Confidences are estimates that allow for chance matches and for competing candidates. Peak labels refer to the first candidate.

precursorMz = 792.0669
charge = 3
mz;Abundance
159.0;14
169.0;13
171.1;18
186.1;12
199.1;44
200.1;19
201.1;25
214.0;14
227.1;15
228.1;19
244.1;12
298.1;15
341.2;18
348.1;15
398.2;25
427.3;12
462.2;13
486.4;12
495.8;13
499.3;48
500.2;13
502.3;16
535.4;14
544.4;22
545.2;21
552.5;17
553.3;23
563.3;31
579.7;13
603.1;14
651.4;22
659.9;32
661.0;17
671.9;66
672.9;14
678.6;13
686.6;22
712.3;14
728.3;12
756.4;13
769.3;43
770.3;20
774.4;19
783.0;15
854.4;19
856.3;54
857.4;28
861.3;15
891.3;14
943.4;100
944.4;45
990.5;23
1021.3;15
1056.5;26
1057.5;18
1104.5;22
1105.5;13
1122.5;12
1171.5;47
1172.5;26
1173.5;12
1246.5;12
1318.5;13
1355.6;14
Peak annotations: 341.2 -> y2 +WK[Label:13C(6)15N(2)], 398.2 -> y3 +G, 499.3 -> y4 +T, 712.3 -> y7 +GGV, 769.3 -> y8 +G, 856.3 -> y9 +S, 943.4 -> y10 +S, 1056.5 -> y11 +I, 1171.5 -> y12 +D, 199.1 -> b2 +TP, 298.1 -> b3 +V, 563.3 -> b5 +K[Label:13C(6)15N(2)]E, 774.4 -> b7 +PN, 861.3 -> b8 +S, 990.5 -> b9 +E, 495.8 -> b9²⁺, 1104.5 -> b10 +N, 1318.5 -> b12 +VD, 659.9 -> b12²⁺, 756.4 -> b7-H2O, 171.1 -> a2 or y2²⁺, 159.0 -> Imm-W, 500.2 -> y4+i, 770.3 -> y8+i, 857.4 -> y9+i, 944.4 -> y10+i, 1057.5 -> y11+i, 1105.5 -> b10+i, 1172.5 -> y12+i
Best hit: TPVK[Label:13C(6)15N(2)]EPNSENVDISSGGGVTGWK[Label:13C(6)15N(2)]
Est. probability: 99%
Molecular formula: C89[13C]12H160N24[15N]4O37
Monoisotopic mass: 2373.1783 Da
Mass error: +0.2 ppm
Backbone bonds with an ion: 16 of 22
Protein match: Ras-related protein Rab-10 (RAB10, P61026)

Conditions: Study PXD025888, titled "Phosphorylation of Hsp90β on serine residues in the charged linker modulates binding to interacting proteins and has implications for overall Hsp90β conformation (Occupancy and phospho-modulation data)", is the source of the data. The sample under study is from Homo sapiens. What were the spectra measured on? Orbitrap Fusion. Fragment tolerance: 0.5 m/z.